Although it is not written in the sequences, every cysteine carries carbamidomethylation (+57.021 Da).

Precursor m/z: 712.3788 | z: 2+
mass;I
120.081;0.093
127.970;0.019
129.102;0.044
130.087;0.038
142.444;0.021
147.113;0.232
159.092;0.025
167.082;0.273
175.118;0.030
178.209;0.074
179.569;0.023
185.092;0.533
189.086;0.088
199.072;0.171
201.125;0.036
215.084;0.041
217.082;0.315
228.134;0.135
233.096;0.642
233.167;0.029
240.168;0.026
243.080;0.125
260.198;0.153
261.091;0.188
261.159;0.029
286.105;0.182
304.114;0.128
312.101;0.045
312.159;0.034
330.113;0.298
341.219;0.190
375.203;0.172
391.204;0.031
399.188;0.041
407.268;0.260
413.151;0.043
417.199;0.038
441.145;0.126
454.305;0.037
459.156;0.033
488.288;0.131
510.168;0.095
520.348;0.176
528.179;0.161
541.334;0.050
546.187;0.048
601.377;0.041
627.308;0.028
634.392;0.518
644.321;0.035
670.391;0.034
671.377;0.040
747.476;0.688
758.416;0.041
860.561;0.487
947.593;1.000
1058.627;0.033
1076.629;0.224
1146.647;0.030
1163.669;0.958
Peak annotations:
120.081: Imm-F
129.102: y1-H2O
130.087: y1-NH3
147.113: y1
189.086: int SE-CO
199.072: int SE-H2O
201.125: int SL
217.082: int SE
228.134: int IN
233.096: a2
233.167: int LF-CO
243.080: b2-H2O
260.198: y2
261.091: b2
261.159: int LF
286.105: int SES-H2O
304.114: int SES
330.113: b3-H2O
341.219: int LIN
375.203: int NLF
407.268: y3
417.199: int SESL
454.305: int LINL
459.156: b4-H2O
488.288: int INLF
520.348: y4
546.187: b5-H2O
634.392: y5
747.476: y6
860.561: y7
947.593: y8
1058.627: y9-H2O
1076.629: y9
1146.647: y10-NH3
1163.669: y10
Assignment: EMSESLINLFIK (0.99)
Molecular formula: C64H106N14O20S | Theoretical neutral mass: 1422.7429 Da | Error: +0.1 ppm | Share of listed intensity explained: 81% | Protein match: Esterase AGAP003155 (LOC113493412, A0A7E5VFW8) | Organism: Trichoplusia ni | Observed mass: 1422.743 Da | Residues whose order the peaks leave open: E1-M2

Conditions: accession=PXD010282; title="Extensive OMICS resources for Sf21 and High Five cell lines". Species in the dataset: Spodoptera frugiperda and Trichoplusia ni. Experimental condition: strain: High Five; material: cells; extract: tryptic peptides, high pH reversed-phase prefractionated; method: MaxQuant Andromeda peak list, HCD FTMS. Proteins were digested with trypsin. Fragment peaks have been charge-reduced to 1+ wherever their charge could be determined.